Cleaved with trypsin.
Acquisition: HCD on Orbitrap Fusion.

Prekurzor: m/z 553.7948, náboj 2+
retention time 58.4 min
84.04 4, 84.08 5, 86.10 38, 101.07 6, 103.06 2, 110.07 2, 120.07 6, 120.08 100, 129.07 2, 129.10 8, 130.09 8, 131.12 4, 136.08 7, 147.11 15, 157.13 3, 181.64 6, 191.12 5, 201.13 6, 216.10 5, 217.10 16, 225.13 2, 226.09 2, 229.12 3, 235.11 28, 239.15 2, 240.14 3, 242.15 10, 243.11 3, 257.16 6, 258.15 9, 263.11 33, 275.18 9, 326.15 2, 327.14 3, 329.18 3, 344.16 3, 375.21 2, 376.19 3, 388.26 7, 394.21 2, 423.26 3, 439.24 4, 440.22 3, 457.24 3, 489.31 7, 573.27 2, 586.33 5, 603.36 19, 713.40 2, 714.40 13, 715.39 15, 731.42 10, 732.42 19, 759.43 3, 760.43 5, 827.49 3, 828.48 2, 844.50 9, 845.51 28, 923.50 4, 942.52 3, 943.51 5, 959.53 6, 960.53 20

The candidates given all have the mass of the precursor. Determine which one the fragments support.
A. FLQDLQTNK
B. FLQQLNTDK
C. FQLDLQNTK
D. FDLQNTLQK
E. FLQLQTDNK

D, which is FDLQNTLQK. Counting the matched b and y ions gives 3 for A, 2 for B, 3 for C, 10 for D and 3 for E.

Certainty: firm, 99%
What each peak is: 84.04 immonium Q-NH3; 84.08 immonium K-NH3; 86.10 immonium L/I; 101.07 immonium Q; 120.08 immonium F; 129.10 y1-H2O; 130.09 y1-NH3; 147.11 y1; 201.13 internal DL-CO; 216.10 internal NT; 229.12 internal DL; 235.11 a2; 242.15 internal LQ; 243.11 internal QN; 257.16 y2-H2O; 258.15 y2-NH3; 263.11 b2; 275.18 y2; 329.18 internal NTL; 344.16 internal QNT; 376.19 b3; 388.26 y3; 457.24 internal LQNT; 489.31 y4; 586.33 y5-NH3; 603.36 y5; 714.40 y6-NH3; 731.42 y6; 844.50 y7; 959.53 y8